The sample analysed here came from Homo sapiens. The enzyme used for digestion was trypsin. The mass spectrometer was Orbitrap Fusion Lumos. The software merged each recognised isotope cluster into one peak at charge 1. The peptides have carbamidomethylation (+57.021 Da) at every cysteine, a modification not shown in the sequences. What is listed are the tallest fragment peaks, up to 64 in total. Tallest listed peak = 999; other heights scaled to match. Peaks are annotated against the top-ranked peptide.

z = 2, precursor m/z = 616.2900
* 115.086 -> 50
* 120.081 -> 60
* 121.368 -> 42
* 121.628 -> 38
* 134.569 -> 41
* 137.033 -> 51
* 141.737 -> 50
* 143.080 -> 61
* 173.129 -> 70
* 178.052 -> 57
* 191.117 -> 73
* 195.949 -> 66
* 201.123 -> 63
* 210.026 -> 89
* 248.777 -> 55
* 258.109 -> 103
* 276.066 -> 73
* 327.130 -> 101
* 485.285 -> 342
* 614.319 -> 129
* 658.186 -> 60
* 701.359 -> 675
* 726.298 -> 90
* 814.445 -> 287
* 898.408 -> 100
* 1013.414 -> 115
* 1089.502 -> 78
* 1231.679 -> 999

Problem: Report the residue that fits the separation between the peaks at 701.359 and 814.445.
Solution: The gap amounts to 113.086; the matching residue is leucine or isoleucine (L/I) at residue mass 113.084.

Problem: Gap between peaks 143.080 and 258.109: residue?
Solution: It works out to 115.029, which fits aspartate (D) (residue mass 115.027).

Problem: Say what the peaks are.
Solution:
485.285	y4
701.359	y6
814.445	y7
1089.502	y9
143.080	b2
258.109	b3
115.086	a2
173.129	int(IS-28)
201.123	int(IS)
276.066	int(DC)

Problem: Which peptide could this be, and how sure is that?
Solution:
1) AADCISEPVNR: almost certain, 99%